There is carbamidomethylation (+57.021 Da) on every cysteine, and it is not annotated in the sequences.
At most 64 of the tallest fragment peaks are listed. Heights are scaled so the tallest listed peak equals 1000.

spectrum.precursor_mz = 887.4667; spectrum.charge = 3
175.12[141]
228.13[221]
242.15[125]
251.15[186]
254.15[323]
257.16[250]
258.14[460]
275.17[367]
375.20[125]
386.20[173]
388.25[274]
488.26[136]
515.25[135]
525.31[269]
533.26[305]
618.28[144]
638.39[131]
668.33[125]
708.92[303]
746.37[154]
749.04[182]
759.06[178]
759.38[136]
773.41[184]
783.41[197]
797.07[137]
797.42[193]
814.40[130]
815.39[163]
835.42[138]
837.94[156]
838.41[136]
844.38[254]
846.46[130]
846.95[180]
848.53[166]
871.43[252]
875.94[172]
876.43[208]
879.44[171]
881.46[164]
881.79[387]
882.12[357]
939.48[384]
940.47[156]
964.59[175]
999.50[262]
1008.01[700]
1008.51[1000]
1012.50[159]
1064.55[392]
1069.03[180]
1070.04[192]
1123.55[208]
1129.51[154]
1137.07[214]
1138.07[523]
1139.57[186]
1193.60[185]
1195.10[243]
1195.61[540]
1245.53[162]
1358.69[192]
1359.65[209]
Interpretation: GTINFLHADCDKFRHPLLHIQK
Est. probability: 99%
Close rivals: none found
Calculated mass: 2659.3805 Da
Precursor mass error: -0.9 ppm
Intensity explained: 65%
Backbone bonds with an ion: 14 of 21
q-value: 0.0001
Protein: Endoplasmic reticulum resident protein 44 (ERP44, Q9BS26)
Stretches of unproven order: G1-I3, A8-D9, K12-R14, P16-L17, Q21-K22
Peak identities: 228.13 is int IN | 242.15 is int IQ | 251.15 is int LH | 254.15 is b3-H2O | 257.16 is y2-H2O | 258.14 is y2-NH3 | 275.17 is y2 | 375.20 is int INF | 386.20 is b4 | 388.25 is y3 | 515.25 is b5-H2O | 525.31 is y4 | 533.26 is b5 | 638.39 is y5 | 708.92 is y11^2+ | 783.41 is b7 | 797.07 is y19^3+ | 837.94 is y13-NH3^2+ | 838.41 is b14^2+ | 846.46 is y13^2+ | 846.95 is y13^2+ isotope | 848.53 is y7 | 881.46 is prec-H2O^3+ | 881.79 is prec-NH3^3+ | 939.48 is y15^2+ | 999.50 is y16-NH3^2+ | 1008.01 is y16^2+ | 1008.51 is y16^2+ isotope | 1064.55 is y17^2+ | 1129.51 is b10 | 1137.07 is b19^2+ | 1138.07 is y18^2+ | 1193.60 is b20^2+ | 1195.10 is y19^2+ | 1195.61 is y19^2+ isotope

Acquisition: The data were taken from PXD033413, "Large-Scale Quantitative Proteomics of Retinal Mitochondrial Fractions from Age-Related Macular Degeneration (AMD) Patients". Taxonomy: Homo sapiens. Sample conditions: material: retinal pigment epithelium, organelle-enriched fraction; clinical group: no AMD (Minnesota Grading System stage 1). The peptides come from proteins digested with trypsin. Instrument | Orbitrap Fusion Lumos.